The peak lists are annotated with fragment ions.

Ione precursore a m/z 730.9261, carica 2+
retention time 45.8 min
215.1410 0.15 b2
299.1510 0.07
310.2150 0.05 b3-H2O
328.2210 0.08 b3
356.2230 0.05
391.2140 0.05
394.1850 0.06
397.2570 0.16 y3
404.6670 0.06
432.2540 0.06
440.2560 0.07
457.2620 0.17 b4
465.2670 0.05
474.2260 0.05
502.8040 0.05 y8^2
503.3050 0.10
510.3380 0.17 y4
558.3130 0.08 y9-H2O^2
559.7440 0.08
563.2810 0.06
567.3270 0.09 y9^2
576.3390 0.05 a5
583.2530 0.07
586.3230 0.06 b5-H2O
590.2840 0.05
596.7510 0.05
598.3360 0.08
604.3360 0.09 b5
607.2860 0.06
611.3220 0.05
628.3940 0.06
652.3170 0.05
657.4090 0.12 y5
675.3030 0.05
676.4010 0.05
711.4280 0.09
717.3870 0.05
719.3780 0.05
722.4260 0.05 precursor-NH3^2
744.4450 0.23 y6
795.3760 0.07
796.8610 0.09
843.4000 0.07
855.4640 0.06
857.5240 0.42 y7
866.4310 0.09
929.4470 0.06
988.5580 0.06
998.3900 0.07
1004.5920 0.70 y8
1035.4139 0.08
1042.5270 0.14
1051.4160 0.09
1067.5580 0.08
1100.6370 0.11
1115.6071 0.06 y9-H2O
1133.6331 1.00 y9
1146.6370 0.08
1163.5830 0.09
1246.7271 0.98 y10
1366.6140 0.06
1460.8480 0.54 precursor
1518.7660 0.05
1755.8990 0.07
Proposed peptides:
1. TIIEFLSFLHLK, 90%
Theoretical neutral mass: 1459.8439 Da | Mass error: -4.3 ppm | Explained intensity: 65% | Protein: Galanin peptides (GAL, P22466) | Protein positions: 89-100 | Species: Homo sapiens | Measured neutral mass: 1459.838 Da | Order not shown by the fragments: T1-I2, H10-K12

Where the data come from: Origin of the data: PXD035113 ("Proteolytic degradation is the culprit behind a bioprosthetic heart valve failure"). Derived from Homo sapiens. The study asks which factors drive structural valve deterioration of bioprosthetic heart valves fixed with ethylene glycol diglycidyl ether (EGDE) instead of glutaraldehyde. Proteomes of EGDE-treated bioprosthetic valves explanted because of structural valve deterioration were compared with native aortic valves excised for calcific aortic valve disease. Proteins were cut into peptides with trypsin. Measurements were performed with maXis as the instrument.